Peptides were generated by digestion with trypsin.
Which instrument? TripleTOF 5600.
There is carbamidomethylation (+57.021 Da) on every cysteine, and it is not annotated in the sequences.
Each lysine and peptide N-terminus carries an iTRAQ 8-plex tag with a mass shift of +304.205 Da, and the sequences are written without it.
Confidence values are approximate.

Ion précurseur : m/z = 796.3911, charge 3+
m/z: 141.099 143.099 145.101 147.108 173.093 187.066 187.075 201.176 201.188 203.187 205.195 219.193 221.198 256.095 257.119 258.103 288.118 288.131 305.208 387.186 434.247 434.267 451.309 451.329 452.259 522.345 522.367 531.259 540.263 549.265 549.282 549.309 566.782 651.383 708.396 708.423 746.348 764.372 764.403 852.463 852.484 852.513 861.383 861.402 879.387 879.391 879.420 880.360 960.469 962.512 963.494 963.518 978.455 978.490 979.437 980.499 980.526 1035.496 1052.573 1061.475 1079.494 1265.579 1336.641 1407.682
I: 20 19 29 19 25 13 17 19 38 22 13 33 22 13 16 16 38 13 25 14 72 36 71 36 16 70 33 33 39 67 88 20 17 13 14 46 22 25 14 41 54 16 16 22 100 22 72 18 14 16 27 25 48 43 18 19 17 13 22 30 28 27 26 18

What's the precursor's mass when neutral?
2386.151 Da, the result of (m/z minus 1.00728) times 3.

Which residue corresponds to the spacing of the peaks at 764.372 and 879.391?
The match is aspartate (D): gap 115.019, residue mass 115.027.

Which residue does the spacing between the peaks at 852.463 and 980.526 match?
The spacing comes out at 128.063. That corresponds to glutamine (Q), residue mass 128.059.

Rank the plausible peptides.
1. EN[Deamidated]GGTDVTADAAQGSGEAK: 0.98

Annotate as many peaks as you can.
  288.118 internal TAD
  387.186 internal DVTA
  434.247 b1
  522.345 y2
  549.282 b2
  708.423 y4
  746.348 b5-H2O
  764.372 b5
  852.463 y6
  861.383 b6-H2O
  879.391 b6
  960.469 b7-H2O
  962.512 y7-H2O
  963.494 y7-NH3
  978.455 b7
  980.526 y7
  1265.579 b10
  1336.641 b11
  1407.682 b12

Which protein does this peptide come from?
CHD3-type chromatin-remodeling factor PICKLE (Ahy_B10g104574, A0A444X676), residues 1154 to 1172 (not unique: other genes encoding it, 1).

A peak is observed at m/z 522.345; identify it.
The peak at m/z 522.345 comes from y2, that is, the last 2 residues (AK), charge 1+.

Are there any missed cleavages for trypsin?
Count: 0.